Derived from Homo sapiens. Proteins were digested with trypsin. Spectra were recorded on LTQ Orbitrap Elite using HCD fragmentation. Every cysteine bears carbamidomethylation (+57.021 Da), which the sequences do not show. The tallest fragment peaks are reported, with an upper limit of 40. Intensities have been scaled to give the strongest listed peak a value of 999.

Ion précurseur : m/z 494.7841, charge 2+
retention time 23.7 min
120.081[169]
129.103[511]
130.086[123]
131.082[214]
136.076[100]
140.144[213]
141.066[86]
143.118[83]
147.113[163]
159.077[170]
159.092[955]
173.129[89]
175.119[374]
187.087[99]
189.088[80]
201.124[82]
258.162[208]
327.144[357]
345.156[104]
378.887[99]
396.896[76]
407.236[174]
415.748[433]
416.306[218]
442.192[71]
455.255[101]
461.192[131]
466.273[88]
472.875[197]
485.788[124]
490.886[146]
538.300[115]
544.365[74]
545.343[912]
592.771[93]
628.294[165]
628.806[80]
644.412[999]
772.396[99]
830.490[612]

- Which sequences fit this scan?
  1. GTWVQ[+0.9840]LKR [very high]

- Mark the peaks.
  131.082 (a2), 141.066 (b2-H2O), 159.077 (b2), 159.092 (W immonium), 175.119 (y1), 327.144 (b3-H2O), 345.156 (b3), 407.236 (y6-NH3++), 415.748 (y6++), 466.273 (y7++), 545.343 (y4), 644.412 (y5), 830.490 (y6)

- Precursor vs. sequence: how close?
  Calculated m/z: 494.7824; error: +3.5 ppm.

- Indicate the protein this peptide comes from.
  Large ribosomal subunit protein eL21 (RPL21, P46778), residues 123 to 130.

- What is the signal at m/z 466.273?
  For m/z 466.273, the assignment is y7++: the last 7 residues (TWVQLKR), charge 2+.